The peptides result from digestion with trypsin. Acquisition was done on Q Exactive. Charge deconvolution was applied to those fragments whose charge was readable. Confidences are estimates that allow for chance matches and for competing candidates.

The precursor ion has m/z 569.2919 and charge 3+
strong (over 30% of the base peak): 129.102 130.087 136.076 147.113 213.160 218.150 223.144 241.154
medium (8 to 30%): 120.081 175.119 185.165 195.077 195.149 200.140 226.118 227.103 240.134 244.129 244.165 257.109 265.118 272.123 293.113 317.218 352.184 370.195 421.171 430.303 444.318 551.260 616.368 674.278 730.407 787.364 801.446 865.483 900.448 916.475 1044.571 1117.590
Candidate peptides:
  [Delta:H(2)C(2)]-ITEYEKDANGELVAK - highly likely, 85%
Calculated monoisotopic mass: 1704.8570 Da
Bonds covered: 11 of 14
Interpreted peaks: 129.102 is y1-18, 130.087 is y1-17, 136.076 is Imm-Y, 147.113 is y1, 200.140 is y2-18, 213.160 is a2, 218.150 is y2, 223.144 is b2-18, 241.154 is b2, 244.129 is internal KD, 265.118 is internal EY-28, 293.113 is internal EY, 317.218 is y3, 352.184 is b3-18, 370.195 is b3, 430.303 is y4, 616.368 is y6, 730.407 is y7, 801.446 is y8, 916.475 is y9, 1044.571 is y10